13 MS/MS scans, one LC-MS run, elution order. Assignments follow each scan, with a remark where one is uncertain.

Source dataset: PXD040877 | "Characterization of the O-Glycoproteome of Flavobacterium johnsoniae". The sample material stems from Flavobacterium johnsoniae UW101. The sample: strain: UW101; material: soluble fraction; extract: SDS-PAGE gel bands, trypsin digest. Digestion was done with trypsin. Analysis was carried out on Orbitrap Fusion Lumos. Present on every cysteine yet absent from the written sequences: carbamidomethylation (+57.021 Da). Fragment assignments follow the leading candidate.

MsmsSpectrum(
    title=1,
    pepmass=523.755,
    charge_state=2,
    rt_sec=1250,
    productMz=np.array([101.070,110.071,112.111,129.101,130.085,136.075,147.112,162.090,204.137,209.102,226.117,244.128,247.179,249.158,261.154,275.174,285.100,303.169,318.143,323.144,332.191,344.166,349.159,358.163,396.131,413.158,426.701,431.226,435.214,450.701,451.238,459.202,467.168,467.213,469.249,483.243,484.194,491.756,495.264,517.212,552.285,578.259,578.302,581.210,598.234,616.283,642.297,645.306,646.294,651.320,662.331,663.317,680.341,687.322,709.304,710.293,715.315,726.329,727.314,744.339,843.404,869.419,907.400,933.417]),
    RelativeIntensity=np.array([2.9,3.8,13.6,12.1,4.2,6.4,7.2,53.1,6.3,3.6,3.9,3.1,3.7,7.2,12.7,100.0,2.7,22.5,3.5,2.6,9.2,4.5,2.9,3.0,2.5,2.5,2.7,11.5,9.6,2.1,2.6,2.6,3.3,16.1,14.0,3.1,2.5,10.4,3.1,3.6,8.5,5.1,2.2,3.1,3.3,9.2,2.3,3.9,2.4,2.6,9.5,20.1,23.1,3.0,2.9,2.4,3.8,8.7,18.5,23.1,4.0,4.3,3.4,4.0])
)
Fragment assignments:
y1 +K: 147.11
y2 +N: 261.15
y3 +A: 332.19
y4 +H: 469.25
y5 +M(ox): 616.28
y6 +Q: 744.34
y7 +Y: 907.40
b2 +(+26)-IY: 303.17
b3 +Q: 431.23
b4 +M(ox): 578.26
b5 +H: 715.32
b5++: 358.16
b7++ +AN: 450.70
y1-H2O: 129.10
y1-NH3: 130.09
y2-NH3: 244.13
y4-H2O: 451.24
y5-CH4SO: 552.29
y6-CH4SO: 680.34
y6-NH3: 727.31
y7-CH4SO: 843.40
b5-CH4SO: 651.32
b5-H2O++: 349.16
a1: 112.11
a2: 275.17
a5: 687.32
precursor-CH4SO++: 491.76
internal HA: 209.10
internal M(ox)H: 285.10
internal HAN: 323.14
internal QM(ox)H: 413.16
internal QM(ox)HA: 484.19
immonium Q: 101.07
immonium H: 110.07
immonium Y: 136.08
Rank 1: (+26)-IYQM(ox)HANK (35%)

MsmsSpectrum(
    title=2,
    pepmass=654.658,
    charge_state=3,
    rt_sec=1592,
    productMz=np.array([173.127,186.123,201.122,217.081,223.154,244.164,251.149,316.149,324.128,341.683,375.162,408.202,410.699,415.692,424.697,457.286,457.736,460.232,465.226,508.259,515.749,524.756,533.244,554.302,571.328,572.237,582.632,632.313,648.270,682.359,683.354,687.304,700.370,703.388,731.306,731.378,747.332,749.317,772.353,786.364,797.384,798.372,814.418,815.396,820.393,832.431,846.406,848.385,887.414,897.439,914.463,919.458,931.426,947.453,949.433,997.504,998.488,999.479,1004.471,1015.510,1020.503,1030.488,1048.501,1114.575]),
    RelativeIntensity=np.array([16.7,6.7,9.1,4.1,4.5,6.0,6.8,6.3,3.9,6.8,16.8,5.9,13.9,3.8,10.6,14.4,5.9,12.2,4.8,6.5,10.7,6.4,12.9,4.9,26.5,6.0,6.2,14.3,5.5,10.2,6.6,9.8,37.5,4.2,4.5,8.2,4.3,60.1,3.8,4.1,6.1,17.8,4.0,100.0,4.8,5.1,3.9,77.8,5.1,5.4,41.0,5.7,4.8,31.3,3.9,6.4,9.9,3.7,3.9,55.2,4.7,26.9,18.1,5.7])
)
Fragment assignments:
y2 +PK: 244.16
y4 +GR: 457.29
y5 +N: 571.33
y6 +E: 700.37
y7 +D: 815.40
y7++: 408.20
y8 +V: 914.46
y8++: 457.74
y9 +T: 1015.51
y9++: 508.26
y10 +V: 1114.58
y15+++: 582.63
b2 +TN(deam): 217.08
b6: 749.32
b6++: 375.16
b7 +V: 848.39
b7++: 424.70
b8 +V: 947.45
b9 +T: 1048.50
b9++: 524.76
y5-NH3: 554.30
y6-H2O: 682.36
y6-H2O++: 341.68
y7-H2O: 797.38
y7-NH3: 798.37
y8-NH3: 897.44
y9-H2O: 997.50
y9-NH3: 998.49
b6-H2O: 731.31
b7-H2O++: 415.69
b8-H2O++: 465.23
b9-H2O: 1030.49
b9-H2O++: 515.75
a7: 820.39
a8: 919.46
a9: 1020.50
internal VT-CO: 173.13
internal VT: 201.12
internal TVD: 316.15
internal N(deam)NRF: 533.24
Rank 1: TN(deam)NRFDVVTVDENGRPK (80%); else TNN(deam)RFDVVTVDENGRPK (15%)

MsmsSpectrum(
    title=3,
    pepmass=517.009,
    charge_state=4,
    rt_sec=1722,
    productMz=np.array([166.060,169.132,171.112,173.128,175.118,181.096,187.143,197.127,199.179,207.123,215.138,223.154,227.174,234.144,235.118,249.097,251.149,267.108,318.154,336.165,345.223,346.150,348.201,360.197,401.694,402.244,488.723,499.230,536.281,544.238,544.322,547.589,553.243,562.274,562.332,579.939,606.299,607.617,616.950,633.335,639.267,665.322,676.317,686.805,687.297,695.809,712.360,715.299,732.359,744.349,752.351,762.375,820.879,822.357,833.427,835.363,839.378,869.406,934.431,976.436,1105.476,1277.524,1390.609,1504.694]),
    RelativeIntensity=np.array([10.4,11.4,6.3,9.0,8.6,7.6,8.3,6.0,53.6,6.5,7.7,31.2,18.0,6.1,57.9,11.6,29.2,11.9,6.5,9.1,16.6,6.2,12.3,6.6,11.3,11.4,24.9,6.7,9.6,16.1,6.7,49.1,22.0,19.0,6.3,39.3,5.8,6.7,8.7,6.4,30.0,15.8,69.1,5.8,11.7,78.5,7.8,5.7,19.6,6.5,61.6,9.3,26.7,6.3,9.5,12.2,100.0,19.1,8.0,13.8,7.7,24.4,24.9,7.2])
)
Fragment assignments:
y3 +AQR(me2): 402.24
y4 +C: 562.27
y5 +N: 676.32
y6 +Y: 839.38
y7 +H: 976.44
y7++: 488.72
y8 +E: 1105.48
y8++: 553.24
y10 +GD: 1277.52
y10++: 639.27
y11 +L: 1390.61
y11++: 695.81
y12++ +I: 752.35
y13++ +H: 820.88
y13+++: 547.59
y14++ +P: 869.41
y14+++: 579.94
b2 +IL: 227.17
b5 +TPH: 562.33
y6-NH3: 822.36
y8-H2O++: 544.24
y11-H2O++: 686.81
y11-NH3++: 687.30
b5-H2O: 544.32
a2: 199.18
internal LG: 171.11
internal LT-CO: 187.14
internal LT-H2O: 197.13
internal PH-CO: 207.12
internal LT: 215.14
internal HI-CO: 223.15
internal PH: 235.12
internal EH-H2O: 249.10
internal HI: 251.15
internal EH: 267.11
internal TPH-H2O: 318.15
internal TPH: 336.17
internal PHI: 348.20
internal PHILGD: 633.34
Rank 1: ILTPHILGDEHYNCAQR(me2) (65%)

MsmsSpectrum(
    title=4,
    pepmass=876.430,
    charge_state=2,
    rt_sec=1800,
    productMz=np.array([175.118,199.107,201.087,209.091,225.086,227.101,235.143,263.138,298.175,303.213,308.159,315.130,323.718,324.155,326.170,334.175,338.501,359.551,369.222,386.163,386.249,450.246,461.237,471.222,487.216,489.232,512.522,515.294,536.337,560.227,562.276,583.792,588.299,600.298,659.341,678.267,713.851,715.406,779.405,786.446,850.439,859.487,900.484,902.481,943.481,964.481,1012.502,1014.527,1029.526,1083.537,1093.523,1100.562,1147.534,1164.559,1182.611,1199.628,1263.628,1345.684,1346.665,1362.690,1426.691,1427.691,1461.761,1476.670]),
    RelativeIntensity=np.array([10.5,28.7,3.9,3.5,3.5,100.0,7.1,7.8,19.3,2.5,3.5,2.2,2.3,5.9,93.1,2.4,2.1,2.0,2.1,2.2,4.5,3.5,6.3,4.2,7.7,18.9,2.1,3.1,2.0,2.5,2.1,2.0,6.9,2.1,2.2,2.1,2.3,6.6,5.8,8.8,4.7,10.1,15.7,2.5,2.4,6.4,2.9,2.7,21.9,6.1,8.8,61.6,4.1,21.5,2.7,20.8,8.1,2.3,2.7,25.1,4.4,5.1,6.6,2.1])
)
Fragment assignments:
y1 +R: 175.12
y2 +K: 303.21
y3 +M(ox): 450.25
y6 +SLE: 779.41
y7 +A: 850.44
y8 +N: 964.48
y9 +E: 1093.52
y10 +A: 1164.56
y11 +V: 1263.63
y12 +Y: 1426.69
y12++: 713.85
b2 +(+26)-EA: 227.10
b3 +V: 326.17
b4 +Y: 489.23
b5 +V: 588.30
b6 +A: 659.34
y3-CH4SO: 386.25
y4-CH4SO: 515.29
y6-CH4SO: 715.41
y7-CH4SO: 786.45
y8-CH4SO: 900.48
y9-CH4SO: 1029.53
y10-CH4SO: 1100.56
y10-NH3: 1147.53
y11-CH4SO: 1199.63
y12-CH4SO: 1362.69
y13-CH4SO: 1461.76
b2-H2O: 209.09
b3-H2O: 308.16
b4-H2O: 471.22
a2: 199.11
a3: 298.18
a4: 461.24
internal AE: 201.09
internal VY-CO: 235.14
internal VY: 263.14
internal AEN: 315.13
internal AVY: 334.18
internal AENA: 386.16
y12 M+1: 1427.69
Rank 1: (+26)-EAVYVAENASLEM(ox)KR (90%)
Order taken from the database: E1-A2, S10-E12

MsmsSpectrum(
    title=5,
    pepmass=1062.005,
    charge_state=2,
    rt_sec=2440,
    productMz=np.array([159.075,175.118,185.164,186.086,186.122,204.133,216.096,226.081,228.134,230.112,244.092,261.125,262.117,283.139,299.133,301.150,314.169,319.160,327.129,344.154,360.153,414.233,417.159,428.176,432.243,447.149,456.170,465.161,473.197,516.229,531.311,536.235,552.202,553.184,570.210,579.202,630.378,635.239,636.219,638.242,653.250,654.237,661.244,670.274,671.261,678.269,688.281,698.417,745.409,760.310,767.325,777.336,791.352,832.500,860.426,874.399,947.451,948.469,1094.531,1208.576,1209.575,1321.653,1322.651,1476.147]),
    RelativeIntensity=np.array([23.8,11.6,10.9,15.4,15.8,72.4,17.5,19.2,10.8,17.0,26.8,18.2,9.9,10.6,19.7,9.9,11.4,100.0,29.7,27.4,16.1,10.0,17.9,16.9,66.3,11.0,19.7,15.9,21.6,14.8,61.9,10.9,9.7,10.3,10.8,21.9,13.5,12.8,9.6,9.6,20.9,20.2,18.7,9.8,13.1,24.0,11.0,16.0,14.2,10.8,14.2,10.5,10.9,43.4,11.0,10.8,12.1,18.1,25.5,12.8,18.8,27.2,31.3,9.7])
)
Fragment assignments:
y2 +GK: 204.13
y3 +D: 319.16
y4 +I: 432.24
y5 +V: 531.31
y6 +V: 630.38
y7 +D: 745.41
y8 +D: 860.43
y10 +FS: 1094.53
y12 +IN(deam): 1322.65
b2 +TG: 159.08
b3 +A: 230.11
b4 +N: 344.15
b5 +E: 473.20
b7 +NT: 688.28
y2-H2O: 186.12
y3-H2O: 301.15
y4-H2O: 414.23
b4-NH3: 327.13
b5-NH3: 456.17
b6-NH3: 570.21
b7-H2O: 670.27
b7-NH3: 671.26
internal AN: 186.09
internal NT: 216.10
internal NE-H2O: 226.08
internal NE: 244.09
internal DVV: 314.17
internal SDDV: 417.16
internal N(deam)FSD: 465.16
Rank 1: TGANENTIIN(deam)FSDDVVIDGK (75%); else TGANENTIINFSDDVVIDGK selected as M+1 (5%)

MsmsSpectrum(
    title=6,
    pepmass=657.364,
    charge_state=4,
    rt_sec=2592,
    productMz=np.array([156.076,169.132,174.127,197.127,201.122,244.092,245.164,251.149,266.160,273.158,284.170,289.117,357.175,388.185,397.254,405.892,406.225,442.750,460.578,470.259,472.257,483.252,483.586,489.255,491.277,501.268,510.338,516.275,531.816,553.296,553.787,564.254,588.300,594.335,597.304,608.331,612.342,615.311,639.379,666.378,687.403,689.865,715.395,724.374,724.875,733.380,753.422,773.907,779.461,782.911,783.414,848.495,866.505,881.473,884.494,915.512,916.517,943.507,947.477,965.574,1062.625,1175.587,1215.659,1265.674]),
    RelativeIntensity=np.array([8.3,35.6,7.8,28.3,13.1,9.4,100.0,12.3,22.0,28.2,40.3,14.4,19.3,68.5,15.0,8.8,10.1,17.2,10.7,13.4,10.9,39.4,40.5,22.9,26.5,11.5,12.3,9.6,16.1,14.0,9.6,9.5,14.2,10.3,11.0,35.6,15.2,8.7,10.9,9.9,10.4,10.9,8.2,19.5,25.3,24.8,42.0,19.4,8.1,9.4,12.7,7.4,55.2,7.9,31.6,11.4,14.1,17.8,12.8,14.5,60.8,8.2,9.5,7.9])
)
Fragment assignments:
y2 +HK: 284.17
y3 +L: 397.25
y4 +L: 510.34
y5 +E: 639.38
y6 +N: 753.42
y7 +I: 866.51
y8 +V: 965.57
y9 +P: 1062.63
y9++: 531.82
b2 +(+26)-VF: 273.16
b3 +D: 388.19
b4 +I: 501.27
b5 +N: 615.31
b7 +IR: 884.49
b7++: 442.75
b8++ +P: 491.28
b10 +PH: 1215.66
b10++: 608.33
b10+++: 405.89
b11++ +Y: 689.87
b12++ +S: 733.38
b12+++: 489.26
b13++ +V: 782.91
y2-H2O: 266.16
y7-H2O: 848.50
b5-H2O: 597.30
b12-H2O++: 724.37
b13-H2O++: 773.91
a2: 245.16
internal VP-CO: 169.13
internal VP: 197.13
internal NE: 244.09
internal LH: 251.15
internal INE: 357.18
internal INEL: 470.26
internal PVINE: 553.30
internal PVINEL: 666.38
b10+++ M+1: 406.23
b12-H2O++ M+1: 724.88
b13++ M+1: 783.41
Rank 1: (+26)-VFDINIRPPHYSVPVINELLHK (90%)
Order taken from the database: V1-F2, I6-R7, P9-H10, H21-K22

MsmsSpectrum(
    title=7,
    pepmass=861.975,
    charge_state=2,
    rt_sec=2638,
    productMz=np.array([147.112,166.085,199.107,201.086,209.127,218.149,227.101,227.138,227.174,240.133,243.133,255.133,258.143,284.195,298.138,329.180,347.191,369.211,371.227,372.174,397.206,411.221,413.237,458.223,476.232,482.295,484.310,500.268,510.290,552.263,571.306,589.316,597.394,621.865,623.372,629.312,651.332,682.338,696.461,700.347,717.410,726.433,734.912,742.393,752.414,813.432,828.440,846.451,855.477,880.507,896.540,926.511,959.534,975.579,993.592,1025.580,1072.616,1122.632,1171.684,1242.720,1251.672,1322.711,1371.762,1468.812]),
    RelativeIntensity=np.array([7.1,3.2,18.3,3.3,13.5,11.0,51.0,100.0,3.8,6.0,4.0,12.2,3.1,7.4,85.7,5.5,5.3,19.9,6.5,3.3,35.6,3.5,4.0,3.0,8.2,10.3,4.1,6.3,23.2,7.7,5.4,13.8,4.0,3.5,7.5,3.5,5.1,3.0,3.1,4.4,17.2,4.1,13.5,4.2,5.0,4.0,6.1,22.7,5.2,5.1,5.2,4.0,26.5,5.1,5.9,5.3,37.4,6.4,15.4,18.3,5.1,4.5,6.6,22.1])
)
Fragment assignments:
y1 +K: 147.11
y2 +A: 218.15
y3 +E: 347.19
y4 +E: 476.23
y5 +L: 589.32
y6 +K: 717.41
y7 +E: 846.45
y8 +I: 959.53
y9 +L: 1072.62
y10 +V: 1171.68
y11 +A: 1242.72
y11++: 621.87
y12 +E: 1371.76
y13 +P: 1468.81
y13++: 734.91
b2 +(+26)-DI: 255.13
b5 +PEA: 552.26
b6 +V: 651.33
y3-H2O: 329.18
y4-H2O: 458.22
y5-H2O: 571.31
y7-H2O: 828.44
a2: 227.14
internal PE-CO: 199.11
internal EA: 201.09
internal PE: 227.10
internal LI: 227.17
internal EK-H2O: 240.13
internal IE: 243.13
internal EK: 258.14
internal AVL: 284.20
internal PEA: 298.14
internal IEK: 371.23
internal LEE: 372.17
internal PEAV: 397.21
internal IPEA: 411.22
internal EAVL: 413.24
internal LIEK: 484.31
internal EKLE: 500.27
internal PEAVL: 510.29
internal PEAVLI: 623.37
Rank 1: (+26)-DIPEAVLIEKLEEAK (85%)
Order taken from the database: D1-I2

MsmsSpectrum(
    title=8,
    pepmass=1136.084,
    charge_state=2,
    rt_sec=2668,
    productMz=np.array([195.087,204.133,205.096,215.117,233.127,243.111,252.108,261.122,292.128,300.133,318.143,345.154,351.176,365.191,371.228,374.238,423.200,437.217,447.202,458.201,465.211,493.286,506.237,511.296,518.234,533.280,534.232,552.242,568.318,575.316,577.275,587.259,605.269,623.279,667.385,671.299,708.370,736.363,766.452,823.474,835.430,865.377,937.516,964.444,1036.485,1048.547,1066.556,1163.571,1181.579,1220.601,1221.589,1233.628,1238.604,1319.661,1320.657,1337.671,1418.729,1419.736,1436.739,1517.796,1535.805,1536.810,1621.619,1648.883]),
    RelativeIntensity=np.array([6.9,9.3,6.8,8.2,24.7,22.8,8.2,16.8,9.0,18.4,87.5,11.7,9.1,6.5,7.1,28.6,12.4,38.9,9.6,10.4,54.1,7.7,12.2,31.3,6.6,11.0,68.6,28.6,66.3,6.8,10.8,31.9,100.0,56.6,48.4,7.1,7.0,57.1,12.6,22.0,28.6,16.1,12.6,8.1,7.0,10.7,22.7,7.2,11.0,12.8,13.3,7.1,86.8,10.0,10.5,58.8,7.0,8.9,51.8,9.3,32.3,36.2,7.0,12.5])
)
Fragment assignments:
y2 +GK: 204.13
y4 +GL: 374.24
y5 +H: 511.30
y6 +G: 568.32
y7 +V: 667.39
y8 +V: 766.45
y9 +G: 823.47
y10 +N: 937.52
y11 +E: 1066.56
y12 +D: 1181.58
y13 +G: 1238.60
y14 +V: 1337.67
y15 +V: 1436.74
y16 +V: 1535.81
y17 +I: 1648.88
b2 +(ac)-AF: 261.12
b3 +G: 318.14
b4 +F: 465.21
b5 +S: 552.24
b6 +A: 623.28
b7 +I: 736.36
b8 +V: 835.43
y11-H2O: 1048.55
y12-H2O: 1163.57
y13-H2O: 1220.60
y13-NH3: 1221.59
y14-H2O: 1319.66
y14-NH3: 1320.66
y15-H2O: 1418.73
y16-H2O: 1517.80
b2-H2O: 243.11
b3-H2O: 300.13
b4-H2O: 447.20
b5-H2O: 534.23
b6-H2O: 605.27
a2: 233.13
a4: 437.22
a7: 708.37
internal GH: 195.09
internal FG: 205.10
internal GHG: 252.11
internal GFS: 292.13
internal VGHG: 351.18
internal GHGL: 365.19
internal SAIV: 371.23
y15-H2O M+1: 1419.74
y16 M+1: 1536.81
Rank 1: (ac)-AFGFSAIVVVGDENGVVGHGLGK (90%)
Order taken from the database: A1-F2, G20-L21, G22-K23

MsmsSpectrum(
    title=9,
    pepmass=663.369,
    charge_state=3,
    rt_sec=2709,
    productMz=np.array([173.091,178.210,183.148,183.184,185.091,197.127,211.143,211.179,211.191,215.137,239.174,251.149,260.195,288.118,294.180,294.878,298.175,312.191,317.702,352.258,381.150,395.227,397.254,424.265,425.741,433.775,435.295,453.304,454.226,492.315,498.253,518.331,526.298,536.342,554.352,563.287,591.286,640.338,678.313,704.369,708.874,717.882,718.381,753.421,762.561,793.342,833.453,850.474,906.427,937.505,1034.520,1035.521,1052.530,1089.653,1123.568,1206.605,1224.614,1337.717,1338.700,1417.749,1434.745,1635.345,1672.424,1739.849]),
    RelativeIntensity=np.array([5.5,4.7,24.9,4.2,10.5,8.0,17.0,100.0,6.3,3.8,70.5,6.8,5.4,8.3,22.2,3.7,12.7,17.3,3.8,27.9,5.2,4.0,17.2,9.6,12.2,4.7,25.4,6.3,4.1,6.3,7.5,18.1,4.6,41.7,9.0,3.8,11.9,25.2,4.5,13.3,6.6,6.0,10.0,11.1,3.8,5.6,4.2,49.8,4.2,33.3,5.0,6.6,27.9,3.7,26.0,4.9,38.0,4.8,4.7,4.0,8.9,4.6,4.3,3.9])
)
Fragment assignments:
y2 +LK: 260.20
y3 +H: 397.25
y4 +E: 526.30
y5 +N: 640.34
y6 +I: 753.42
y7 +P: 850.47
y7++: 425.74
y8 +S: 937.51
y9 +D: 1052.53
y10 +A: 1123.57
y11 +T: 1224.61
y13 +PL: 1434.75
y13++: 717.88
b2 +(+26)-IV: 239.17
b3 +L: 352.26
b4 +T: 453.30
b5 +T: 554.35
y7-NH3: 833.45
y9-H2O: 1034.52
y11-H2O: 1206.61
y13-H2O++: 708.87
b4-H2O: 435.30
b5-H2O: 536.34
a2: 211.18
internal TA: 173.09
internal PL-CO: 183.15
internal SP: 185.09
internal LT-H2O: 197.13
internal PL: 211.14
internal LT: 215.14
internal HL: 251.15
internal TAD: 288.12
internal TPL-H2O: 294.18
internal SPI: 298.18
internal TPL: 312.19
internal NEH: 381.15
internal PINE: 454.23
internal PLTAD: 498.25
internal PINEH: 591.29
internal PINEHL: 704.37
y13++ M+1: 718.38
Rank 1: (+26)-IVLTTPLTADSPINEHLK (90%)
Order taken from the database: I1-V2, P6-L7, L17-K18

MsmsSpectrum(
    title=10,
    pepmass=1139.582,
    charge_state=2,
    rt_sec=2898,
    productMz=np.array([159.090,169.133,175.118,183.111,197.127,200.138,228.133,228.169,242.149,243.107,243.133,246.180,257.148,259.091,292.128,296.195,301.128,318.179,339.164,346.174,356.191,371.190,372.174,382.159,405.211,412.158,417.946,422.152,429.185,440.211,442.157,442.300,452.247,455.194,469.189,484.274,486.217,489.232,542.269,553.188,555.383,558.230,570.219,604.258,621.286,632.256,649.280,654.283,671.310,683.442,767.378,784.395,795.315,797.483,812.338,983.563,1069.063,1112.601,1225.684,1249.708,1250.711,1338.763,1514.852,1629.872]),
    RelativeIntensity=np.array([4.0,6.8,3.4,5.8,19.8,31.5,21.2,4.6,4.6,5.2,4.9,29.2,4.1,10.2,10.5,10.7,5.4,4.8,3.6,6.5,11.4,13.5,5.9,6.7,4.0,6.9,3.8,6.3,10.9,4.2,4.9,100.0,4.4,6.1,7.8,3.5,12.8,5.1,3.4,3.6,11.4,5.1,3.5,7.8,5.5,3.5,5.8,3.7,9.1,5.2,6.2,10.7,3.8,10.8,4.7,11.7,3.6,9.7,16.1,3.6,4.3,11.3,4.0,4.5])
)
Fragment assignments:
y2 +VK: 246.18
y4 +PV: 442.30
y5 +L: 555.38
y6 +Q: 683.44
y7 +N: 797.48
y8 +W: 983.56
y9 +E: 1112.60
y10 +L: 1225.68
y11 +I: 1338.76
b2 +NL: 228.13
b3 +E(me): 371.19
b4 +D: 486.22
b5 +Y: 649.28
b6 +Y: 812.34
y2-H2O: 228.17
b4-NH3: 469.19
b5-NH3: 632.26
b6-NH3: 795.32
a2: 200.14
a5: 621.29
internal PV-CO: 169.13
internal PV: 197.13
internal QI: 242.15
internal NQ: 243.11
internal LE: 243.13
internal LE(me): 257.15
internal E(me)D: 259.09
internal YQ: 292.13
internal PVV: 296.20
internal WN: 301.13
internal NQL: 356.19
internal LE(me)D: 372.17
internal YQI: 405.21
internal E(me)DY: 422.15
internal WNQ: 429.19
internal DYY: 442.16
internal QILE: 484.27
internal WNQL: 542.27
internal EWNQ: 558.23
internal DYYQ: 570.22
immonium W: 159.09
Rank 1: NLE(me)DYYQILEWNQLPVVK (90%)
Order taken from the database: N1-L2, P15-V16, V17-K18

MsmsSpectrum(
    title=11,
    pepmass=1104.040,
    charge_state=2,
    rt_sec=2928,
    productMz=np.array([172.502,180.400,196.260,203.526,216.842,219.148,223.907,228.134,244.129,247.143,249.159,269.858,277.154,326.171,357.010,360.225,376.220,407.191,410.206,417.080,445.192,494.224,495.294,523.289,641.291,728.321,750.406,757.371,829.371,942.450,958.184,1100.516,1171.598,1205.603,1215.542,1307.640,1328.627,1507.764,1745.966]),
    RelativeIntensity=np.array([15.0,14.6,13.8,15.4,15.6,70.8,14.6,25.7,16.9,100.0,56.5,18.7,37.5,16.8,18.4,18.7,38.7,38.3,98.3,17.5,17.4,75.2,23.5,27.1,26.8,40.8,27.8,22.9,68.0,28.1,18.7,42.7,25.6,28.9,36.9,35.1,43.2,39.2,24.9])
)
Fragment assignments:
y2 +D(-h2o)K: 244.13
y3 +Y: 407.19
y4 +S: 494.22
y5 +F: 641.29
y6 +S: 728.32
y7 +T: 829.37
y8 +L: 942.45
y10 +GT: 1100.52
y11 +D: 1215.54
y12 +L: 1328.63
b2 +FV: 247.14
b3 +Y: 410.21
b4 +L: 523.29
b6 +VQ: 750.41
a2: 219.15
a4: 495.29
internal VQ: 228.13
internal YL-CO: 249.16
internal YL: 277.15
internal VYL: 376.22
Rank 1: FVYLVQELDGTLTSFSYD(-h2o)K (90%)
Order taken from the database: F1-V2, V5-Q6, G10-T11, D18-K19

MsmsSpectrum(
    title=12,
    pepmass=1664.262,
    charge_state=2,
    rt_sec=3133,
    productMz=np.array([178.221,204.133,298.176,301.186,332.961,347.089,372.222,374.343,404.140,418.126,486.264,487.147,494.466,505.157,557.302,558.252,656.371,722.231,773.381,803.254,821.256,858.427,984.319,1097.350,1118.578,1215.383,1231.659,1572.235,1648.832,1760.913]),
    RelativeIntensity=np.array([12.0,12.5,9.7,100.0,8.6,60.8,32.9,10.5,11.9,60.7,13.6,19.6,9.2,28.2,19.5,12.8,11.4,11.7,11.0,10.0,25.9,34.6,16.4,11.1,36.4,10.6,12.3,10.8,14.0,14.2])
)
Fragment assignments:
y2 +GK: 204.13
y3 +P: 301.19
y4 +A: 372.22
y5 +N: 486.26
y6 +A: 557.30
y7 +V: 656.37
y9 +SD: 858.43
y11 +FI: 1118.58
y12 +I: 1231.66
y18: 1760.91
internal PTV: 298.18
internal SSND: 404.14
Rank 1: AM(ox)EASSNDYGDLPTVLSGNSAIFISDVANAPGK (85%)
Order taken from the database: A1-V15, L16-A21, F23-I24, S25-D26, G32-K33

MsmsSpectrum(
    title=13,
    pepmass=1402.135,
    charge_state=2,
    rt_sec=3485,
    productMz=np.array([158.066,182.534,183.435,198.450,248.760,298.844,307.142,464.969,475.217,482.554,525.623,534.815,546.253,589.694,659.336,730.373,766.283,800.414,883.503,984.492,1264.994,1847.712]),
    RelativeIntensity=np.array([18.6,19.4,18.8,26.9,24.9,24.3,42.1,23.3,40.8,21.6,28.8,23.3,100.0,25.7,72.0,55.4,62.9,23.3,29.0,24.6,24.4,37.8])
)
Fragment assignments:
y2 +CK: 307.14
y6: 766.28
b4: 475.22
b5 +A: 546.25
b6 +I: 659.34
b7 +A: 730.37
Rank 1: (ac)-LFDGAIALLPCASLNFYEPCSDCK (40%)